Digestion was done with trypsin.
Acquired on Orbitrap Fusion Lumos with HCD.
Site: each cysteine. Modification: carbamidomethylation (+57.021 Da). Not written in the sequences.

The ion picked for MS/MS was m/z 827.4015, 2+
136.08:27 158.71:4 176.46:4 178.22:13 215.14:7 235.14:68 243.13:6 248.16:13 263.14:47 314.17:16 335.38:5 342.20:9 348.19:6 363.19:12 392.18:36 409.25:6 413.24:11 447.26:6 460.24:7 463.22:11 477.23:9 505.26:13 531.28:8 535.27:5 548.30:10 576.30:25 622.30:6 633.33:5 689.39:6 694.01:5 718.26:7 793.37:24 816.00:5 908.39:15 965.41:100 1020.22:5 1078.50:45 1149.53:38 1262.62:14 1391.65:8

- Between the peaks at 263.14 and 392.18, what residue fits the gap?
  The gap amounts to 129.04; the matching residue is glutamate (E) at residue mass 129.04.

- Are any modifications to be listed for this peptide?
  No.

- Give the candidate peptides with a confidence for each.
  YVELAIGDGNSTADTK (99%)

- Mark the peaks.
  248.16 y2+, 363.19 y3+, 535.27 y5+, 622.30 y6+, 793.37 y8+, 908.39 y9+, 965.41 y10+, 1078.50 y11+, 1149.53 y12+, 1262.62 y13+, 263.14 b2+, 392.18 b3+, 505.26 b4+, 576.30 b5+, 689.39 b6+, 235.14 a2+, 548.30 a5+, 215.14 EL-CO internal, 243.13 EL internal, 314.17 ELA internal, 342.20 VEL internal, 413.24 VELA internal, 136.08 Imm-Y